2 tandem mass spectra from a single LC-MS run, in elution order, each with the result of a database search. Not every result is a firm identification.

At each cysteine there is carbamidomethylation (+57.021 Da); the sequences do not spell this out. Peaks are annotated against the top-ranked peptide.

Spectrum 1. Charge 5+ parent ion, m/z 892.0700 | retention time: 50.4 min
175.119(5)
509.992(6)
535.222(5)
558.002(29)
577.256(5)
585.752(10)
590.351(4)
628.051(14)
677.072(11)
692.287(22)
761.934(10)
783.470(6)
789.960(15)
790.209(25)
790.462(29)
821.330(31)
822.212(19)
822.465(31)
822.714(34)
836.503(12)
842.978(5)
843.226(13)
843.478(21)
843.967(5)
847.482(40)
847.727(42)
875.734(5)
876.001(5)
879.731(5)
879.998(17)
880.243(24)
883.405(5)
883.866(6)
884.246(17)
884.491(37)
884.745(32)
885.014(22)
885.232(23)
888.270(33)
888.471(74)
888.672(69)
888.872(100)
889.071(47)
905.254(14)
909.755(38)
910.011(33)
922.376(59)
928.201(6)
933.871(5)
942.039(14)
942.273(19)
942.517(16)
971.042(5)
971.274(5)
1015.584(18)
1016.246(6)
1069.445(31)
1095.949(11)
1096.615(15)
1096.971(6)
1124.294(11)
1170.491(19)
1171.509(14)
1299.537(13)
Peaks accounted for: 175.119 y1; 535.222 y9^2; 558.002 b14^3; 577.256 y5; 585.752 y10^2; 590.351 b15^3; 628.051 b16^3; 677.072 b17^3; 692.287 y6; 821.330 y7; 836.503 b14^2; 885.014 b15^2; 888.471 parent-H2O^5; 888.672 parent-NH3^5; 888.872 parent-NH3^5 M+1; 889.071 parent-NH3^5 M+2; 922.376 y8; 1015.584 b26^3; 1069.445 y9; 1170.491 y10; 1299.537 y11
Sequence: NIRHRRGEKVVINVPIFKDKN[Deamidated]TPSPFIETFTEDDEASR
Certainty: 0.65
Close rivals: NIRHRRGEKVVINVPIFKDKNTPSPFIETFTEDDEASR selected as M+1, 0.15; NIRHRRGEKVVIN[Deamidated]VPIFKDKNTPSPFIETFTEDDEASR, 0.05

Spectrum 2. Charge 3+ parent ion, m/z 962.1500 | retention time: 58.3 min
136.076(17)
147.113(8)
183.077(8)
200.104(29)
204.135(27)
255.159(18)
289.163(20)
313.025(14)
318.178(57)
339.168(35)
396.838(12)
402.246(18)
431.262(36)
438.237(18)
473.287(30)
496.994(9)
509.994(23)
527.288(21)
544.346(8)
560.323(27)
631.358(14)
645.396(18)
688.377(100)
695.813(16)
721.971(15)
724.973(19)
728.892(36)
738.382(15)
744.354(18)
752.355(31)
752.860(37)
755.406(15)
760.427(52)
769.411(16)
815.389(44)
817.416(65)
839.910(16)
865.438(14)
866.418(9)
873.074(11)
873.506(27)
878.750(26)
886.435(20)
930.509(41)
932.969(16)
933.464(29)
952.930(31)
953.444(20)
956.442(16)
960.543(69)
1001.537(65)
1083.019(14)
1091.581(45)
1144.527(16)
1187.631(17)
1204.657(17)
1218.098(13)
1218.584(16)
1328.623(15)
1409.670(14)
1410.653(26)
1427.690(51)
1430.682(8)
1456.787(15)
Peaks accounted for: 289.163 y2; 402.246 y3; 473.287 y4; 527.288 int(PTASVA); 560.323 y5; 631.358 y6; 688.377 y7; 728.892 y15^2; 738.382 b6-NH3; 755.406 b6; 769.411 y16-H2O^2; 817.416 y8; 930.509 y9; 1001.537 y10; 1187.631 y12; 1328.623 b11; 1409.670 b12-H2O; 1410.653 b12-NH3; 1427.690 b12; 1456.787 y15
Sequence: LDLWNLNNDTEVPTASVAIEGASALNR selected as M+1
Certainty: 0.45
Close rivals: LDLWNLNN[Deamidated]DTEVPTASVAIEGASALNR, 0.25; LDLWNLN[Deamidated]NDTEVPTASVAIEGASALNR, 0.15

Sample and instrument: The sample analysed here came from Homo sapiens. For digestion, trypsin was used. Fragmented using HCD.